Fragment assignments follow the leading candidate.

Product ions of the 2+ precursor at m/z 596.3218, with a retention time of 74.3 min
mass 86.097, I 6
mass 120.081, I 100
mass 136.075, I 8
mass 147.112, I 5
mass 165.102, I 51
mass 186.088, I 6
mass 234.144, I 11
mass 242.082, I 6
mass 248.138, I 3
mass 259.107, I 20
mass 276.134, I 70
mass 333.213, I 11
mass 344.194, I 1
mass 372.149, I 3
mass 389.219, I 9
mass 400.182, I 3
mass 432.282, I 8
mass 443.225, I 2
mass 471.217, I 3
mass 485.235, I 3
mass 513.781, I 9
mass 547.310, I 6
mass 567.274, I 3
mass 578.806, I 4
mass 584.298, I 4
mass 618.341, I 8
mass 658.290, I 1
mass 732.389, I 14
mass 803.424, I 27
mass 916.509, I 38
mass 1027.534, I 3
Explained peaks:
y1 147.112
y2 234.144
y3 333.213
y4 432.282
y5 547.310
y6 618.341
y7 732.389
y8 803.424
y9 916.509
b2 276.134
b3 389.219
y10-H2O 2+ 513.781
b2-NH3 259.107
b4-NH3 443.225
a2 248.138
internal-AN 186.088
internal-ANAD 372.149
internal-NADV 400.182
imm(L/I) 86.097
imm(F) 120.081
Candidates:
1) FQLANADVVSK: 99%
Chemical formula: C53H86N14O17; Mass error: -0.4 ppm; Explained intensity: 80%; Organism: Caenorhabditis elegans

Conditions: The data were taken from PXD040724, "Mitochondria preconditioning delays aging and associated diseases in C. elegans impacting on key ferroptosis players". Species of origin: Caenorhabditis elegans. Recorded for this sample: material: whole worms; extract: tryptic digest of worm lysate. Proteins were proteolysed with trypsin. Note that the instrument was Q Exactive.